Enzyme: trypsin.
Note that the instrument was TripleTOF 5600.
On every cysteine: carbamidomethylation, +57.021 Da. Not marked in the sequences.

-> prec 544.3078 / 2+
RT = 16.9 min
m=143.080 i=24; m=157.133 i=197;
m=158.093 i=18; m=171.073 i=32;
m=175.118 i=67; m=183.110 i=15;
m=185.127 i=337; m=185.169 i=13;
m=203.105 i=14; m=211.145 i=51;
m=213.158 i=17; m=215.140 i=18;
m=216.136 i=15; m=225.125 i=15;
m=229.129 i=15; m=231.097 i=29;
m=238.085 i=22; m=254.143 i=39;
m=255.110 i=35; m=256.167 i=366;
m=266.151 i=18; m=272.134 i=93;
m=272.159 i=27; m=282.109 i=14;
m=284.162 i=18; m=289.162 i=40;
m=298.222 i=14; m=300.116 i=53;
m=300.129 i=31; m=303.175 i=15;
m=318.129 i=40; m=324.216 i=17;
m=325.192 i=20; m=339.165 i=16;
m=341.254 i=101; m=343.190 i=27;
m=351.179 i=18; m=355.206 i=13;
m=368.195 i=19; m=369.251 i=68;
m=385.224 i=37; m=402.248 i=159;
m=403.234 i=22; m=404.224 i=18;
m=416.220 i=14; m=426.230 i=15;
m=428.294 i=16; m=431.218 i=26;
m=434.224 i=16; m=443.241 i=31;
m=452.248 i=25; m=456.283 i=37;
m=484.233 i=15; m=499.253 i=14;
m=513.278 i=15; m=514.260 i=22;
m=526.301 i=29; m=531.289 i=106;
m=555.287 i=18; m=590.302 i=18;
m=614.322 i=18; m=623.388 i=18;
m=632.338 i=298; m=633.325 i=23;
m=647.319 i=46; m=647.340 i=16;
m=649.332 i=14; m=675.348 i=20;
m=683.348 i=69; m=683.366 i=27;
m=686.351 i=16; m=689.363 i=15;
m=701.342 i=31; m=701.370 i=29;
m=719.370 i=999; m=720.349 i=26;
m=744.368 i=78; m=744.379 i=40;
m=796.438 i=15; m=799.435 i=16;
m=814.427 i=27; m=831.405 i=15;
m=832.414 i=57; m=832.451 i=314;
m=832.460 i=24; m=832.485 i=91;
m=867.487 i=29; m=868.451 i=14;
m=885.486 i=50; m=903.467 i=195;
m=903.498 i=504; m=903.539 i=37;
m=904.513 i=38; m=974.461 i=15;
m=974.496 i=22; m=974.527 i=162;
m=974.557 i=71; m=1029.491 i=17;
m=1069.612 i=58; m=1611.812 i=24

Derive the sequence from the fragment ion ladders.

Precursor at m/z 544.3078 and 2+, hence neutral mass 1086.601 Da.

y ladder from the C-terminus, baseline water + proton = 19.018:
y1 175.118: +156.100 = R
y2 289.162: +114.044 = N
y3 402.248: +113.086 = L/I
y4 531.289: +129.041 = E
y5 632.338: +101.049 = T
y6 719.370: +87.032 = S
y7 832.451: +113.081 = L/I
y8 903.498: +71.047 = A
y9 974.527: +71.029 = A
Remaining mass between the last y ion and MH+: 113.08 = L/I

b series, read from the N-terminus, beginning at a proton (1.007):
b2 185.127: +184.120 = a gap that may be A + L/I (this step gives no order)
b3 256.167: +71.040 = A
b4 369.251: +113.084 = L/I
b5 456.283: +87.032 = S

The peptide in the match is LAALSTEINR, at 1086.603 Da by calculation. The masses do not tell L from I, so that choice is not read from the ladders.

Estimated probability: 0.99
Ion assignments:
y1	175.118
y2	289.162
y3	402.248
y4	531.289
y5	632.338
y6	719.370
y7	832.451
y8	903.498
y8++	452.248
y9	974.527
b2	185.127
b3	256.167
b4	369.251
b5	456.283
y1-NH3	158.093
y2-NH3	272.134
y3-NH3	385.224
y4-H2O	513.278
y4-NH3	514.260
y5-H2O	614.322
y6-H2O++	351.179
y8-H2O	885.486
y8-H2O++	443.241
a2	157.133
a4	341.254
AA internal	143.080
TE-CO internal	203.105
TE internal	231.097
ALS internal	272.159
STE internal	318.129